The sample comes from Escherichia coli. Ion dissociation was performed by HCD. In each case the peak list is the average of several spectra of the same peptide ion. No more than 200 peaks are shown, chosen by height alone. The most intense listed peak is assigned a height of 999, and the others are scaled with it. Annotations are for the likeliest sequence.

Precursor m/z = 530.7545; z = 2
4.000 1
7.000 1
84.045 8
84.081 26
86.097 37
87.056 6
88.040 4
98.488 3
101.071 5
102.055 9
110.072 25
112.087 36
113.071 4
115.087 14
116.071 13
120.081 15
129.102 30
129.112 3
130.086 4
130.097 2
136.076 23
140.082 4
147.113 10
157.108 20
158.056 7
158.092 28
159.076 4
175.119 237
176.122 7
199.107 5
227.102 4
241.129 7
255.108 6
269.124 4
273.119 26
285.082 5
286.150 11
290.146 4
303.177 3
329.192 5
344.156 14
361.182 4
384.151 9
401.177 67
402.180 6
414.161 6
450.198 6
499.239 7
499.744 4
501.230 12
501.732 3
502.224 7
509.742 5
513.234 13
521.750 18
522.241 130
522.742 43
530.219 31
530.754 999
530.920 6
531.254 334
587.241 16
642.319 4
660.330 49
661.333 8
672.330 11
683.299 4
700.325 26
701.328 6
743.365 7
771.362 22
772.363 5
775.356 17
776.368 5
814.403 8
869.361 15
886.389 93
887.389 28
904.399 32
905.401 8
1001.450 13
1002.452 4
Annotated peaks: 175.119 y(1), 290.146 y(2), 361.182 y(3), 660.330 y(6), 775.356 y(7), 904.399 y(8), 286.150 b(2), 401.177 b(3), 587.241 b(5), 700.325 b(6), 771.362 b(7), 886.389 b(8), 157.108 y(1)-H2O, 158.092 y(1)-NH3, 273.119 y(2)-NH3, 344.156 y(3)-NH3, 642.319 y(6)-H2O, 269.124 b(2)-NH3, 384.151 b(3)-NH3, 683.299 b(6)-NH3, 869.361 b(8)-NH3, 129.112 a(1), 672.330 a(6), 743.365 a(7), 521.750 parent-H2O++, 522.241 parent-NH3++, 530.754 parent++, 84.045 immonium E-H2O, 86.097 immonium L/I, 88.040 immonium D, 102.055 immonium E, 112.087 immonium R-NH3, 176.122 y(1) iso1, 402.180 b(3) iso1, 522.742 parent-NH3++ iso1, 531.254 parent++ iso1, 661.333 y(6) iso1, 701.328 b(6) iso1, 772.363 b(7) iso1, 776.368 y(7) iso1, 887.389 b(8) iso1, 905.401 y(8) iso1
Candidate sequences:
1. REDEGLADR: high
PTMs: none | Elemental formula: C41H69N15O18 | Monoisotopic mass: 1059.4945 Da | Matched intensity: 87% | Source protein: Alkyl hydroperoxide reductase C (ahpC, P0AE08) | Order not fixed by the main ion series: E4-G5